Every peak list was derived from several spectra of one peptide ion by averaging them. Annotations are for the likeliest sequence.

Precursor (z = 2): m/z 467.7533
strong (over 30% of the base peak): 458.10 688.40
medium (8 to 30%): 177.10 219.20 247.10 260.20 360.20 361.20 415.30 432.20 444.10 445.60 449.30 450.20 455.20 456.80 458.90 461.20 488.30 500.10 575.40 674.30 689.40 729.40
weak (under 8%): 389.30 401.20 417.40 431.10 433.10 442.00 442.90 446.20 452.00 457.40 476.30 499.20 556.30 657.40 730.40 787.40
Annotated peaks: 219.20 (a2), 247.10 (b2), 360.20 (b3), 361.20 (y3), 476.30 (y4), 556.30 (b5-H2O), 575.40 (y5), 688.40 (y6), 689.40 (y6 isotope), 787.40 (y7)
Candidates, best first:
* FVIVDGER, 99%
Mods: none | Molecular formula: C42H67N11O13 | Backbone bonds with an ion: 5 of 7 | Protein: Uncharacterized protein C1734.10c (SPBC1734.10c, O74751) | Protein positions: 226-233 | Taxon: Schizosaccharomyces pombe

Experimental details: Sample: Schizosaccharomyces pombe. Ions fragmented via CID. Low-resolution MS/MS; allow 0.5 m/z on fragment masses.